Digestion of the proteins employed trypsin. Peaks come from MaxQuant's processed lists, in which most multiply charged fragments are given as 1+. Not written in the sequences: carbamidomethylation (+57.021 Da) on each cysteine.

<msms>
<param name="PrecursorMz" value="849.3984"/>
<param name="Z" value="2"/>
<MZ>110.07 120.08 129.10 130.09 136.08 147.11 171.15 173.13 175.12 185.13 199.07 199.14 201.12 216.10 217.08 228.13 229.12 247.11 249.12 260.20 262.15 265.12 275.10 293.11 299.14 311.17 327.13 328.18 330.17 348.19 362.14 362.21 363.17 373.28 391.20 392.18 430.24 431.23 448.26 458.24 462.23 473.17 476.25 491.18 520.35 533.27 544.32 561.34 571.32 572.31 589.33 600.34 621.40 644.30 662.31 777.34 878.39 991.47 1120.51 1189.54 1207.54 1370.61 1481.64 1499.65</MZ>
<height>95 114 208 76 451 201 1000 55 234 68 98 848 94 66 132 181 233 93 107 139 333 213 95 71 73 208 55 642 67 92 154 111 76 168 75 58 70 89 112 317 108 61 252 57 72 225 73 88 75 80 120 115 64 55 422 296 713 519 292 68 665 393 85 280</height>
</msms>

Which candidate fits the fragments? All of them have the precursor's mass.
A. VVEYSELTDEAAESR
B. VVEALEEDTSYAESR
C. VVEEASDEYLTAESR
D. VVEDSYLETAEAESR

A - VVEYSELTDEAAESR.

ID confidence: 0.99
Peak annotations: 175.12: y1, 262.15: y2, 391.20: y3, 462.23: y4, 533.27: y5, 662.31: y6, 777.34: y7, 878.39: y8, 991.47: y9, 1120.51: y10, 1207.54: y11, 1370.61: y12, 1499.65: y13, 199.14: b2, 328.18: b3, 644.30: y6-H2O, 1189.54: y11-H2O, 1481.64: y13-H2O, 171.15: a2, 199.07: int. SE-H2O, 201.12: int. VE-CO, 217.08: int. SE, 229.12: int. VE, 265.12: int. EY-CO, 275.10: int. EY-H2O, 293.11: int. EY, 330.17: int. SEL, 392.18: int. VEY, 136.08: imm(Y)